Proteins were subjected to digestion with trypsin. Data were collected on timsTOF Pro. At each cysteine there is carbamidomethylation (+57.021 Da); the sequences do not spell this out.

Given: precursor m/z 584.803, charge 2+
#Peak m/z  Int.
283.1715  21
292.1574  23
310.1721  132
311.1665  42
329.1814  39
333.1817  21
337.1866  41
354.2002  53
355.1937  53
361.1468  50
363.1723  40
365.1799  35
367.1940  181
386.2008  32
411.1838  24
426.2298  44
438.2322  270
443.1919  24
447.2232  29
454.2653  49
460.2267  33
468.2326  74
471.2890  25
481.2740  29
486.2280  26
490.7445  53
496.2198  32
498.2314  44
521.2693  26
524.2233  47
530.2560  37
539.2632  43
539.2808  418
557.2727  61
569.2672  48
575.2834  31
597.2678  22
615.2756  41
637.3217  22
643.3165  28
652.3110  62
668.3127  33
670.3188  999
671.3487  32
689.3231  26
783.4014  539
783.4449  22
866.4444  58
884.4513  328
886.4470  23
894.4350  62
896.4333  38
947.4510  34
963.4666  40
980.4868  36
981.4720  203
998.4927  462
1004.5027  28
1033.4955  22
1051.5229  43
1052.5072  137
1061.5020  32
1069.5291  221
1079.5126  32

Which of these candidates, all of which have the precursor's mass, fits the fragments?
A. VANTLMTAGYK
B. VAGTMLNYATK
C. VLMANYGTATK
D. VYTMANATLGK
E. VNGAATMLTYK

Candidate A. The number of matched b and y ions is 10 for A, 5 for B, 1 for C, 1 for D and 2 for E.

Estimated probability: 0.99
Labelled peaks: 310.1721 (y2), 329.1814 (int(NTL)), 367.1940 (y3), 386.2008 (b4), 438.2322 (y4), 447.2232 (int(TLMT)), 481.2740 (b5-H2O), 490.7445 (y9-H2O^2), 521.2693 (y5-H2O), 539.2808 (y5), 652.3110 (y6-H2O), 670.3188 (y6), 783.4014 (y7), 866.4444 (y8-H2O), 884.4513 (y8), 980.4868 (y9-H2O), 981.4720 (y9-NH3), 998.4927 (y9), 1051.5229 (y10-H2O), 1052.5072 (y10-NH3), 1069.5291 (y10)